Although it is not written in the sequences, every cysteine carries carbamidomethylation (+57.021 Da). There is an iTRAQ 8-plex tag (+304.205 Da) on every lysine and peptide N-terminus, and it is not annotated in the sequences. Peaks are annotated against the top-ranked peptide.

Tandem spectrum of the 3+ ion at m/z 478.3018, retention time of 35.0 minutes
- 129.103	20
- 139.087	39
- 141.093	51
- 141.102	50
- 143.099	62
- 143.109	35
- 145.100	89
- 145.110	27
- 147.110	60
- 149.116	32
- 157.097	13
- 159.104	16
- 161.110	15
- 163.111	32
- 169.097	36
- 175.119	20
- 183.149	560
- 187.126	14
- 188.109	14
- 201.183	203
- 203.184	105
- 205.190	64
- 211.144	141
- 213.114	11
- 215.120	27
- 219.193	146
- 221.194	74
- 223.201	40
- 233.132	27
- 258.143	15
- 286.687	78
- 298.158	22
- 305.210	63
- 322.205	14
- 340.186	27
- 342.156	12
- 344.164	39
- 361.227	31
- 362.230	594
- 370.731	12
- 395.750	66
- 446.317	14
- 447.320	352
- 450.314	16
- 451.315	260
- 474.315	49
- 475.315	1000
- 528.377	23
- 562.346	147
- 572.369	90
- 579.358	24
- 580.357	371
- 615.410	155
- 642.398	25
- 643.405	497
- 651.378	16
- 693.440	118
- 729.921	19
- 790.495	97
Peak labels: 451.32 = y1; 580.36 = y2; 693.44 = y3; 790.50 = y4; 395.75 = y4²⁺; 362.23 = b1; 475.32 = b2; 572.37 = b3; 643.41 = b4; 562.35 = y2-H2O; 447.32 = a2; 615.41 = a4; 141.10 = int. PA-CO; 169.10 = int. PA; 183.15 = int. LP-CO; 211.14 = int. LP; 340.19 = int. PIE; 305.21 = intact tag
Plausible peptides:
1. GLPAPIEK (confidence 98%)
Elemental formula: C52[13C]14H113N15[15N]2O17 | Precursor error: -5.2 ppm | Backbone bonds with an ion: 7 of 7 | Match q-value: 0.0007

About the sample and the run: Species of origin: Homo sapiens. Sample details: material: uterosacral ligament connective tissue. The proteins underwent trypsin digestion. The measurements were made on Q Exactive.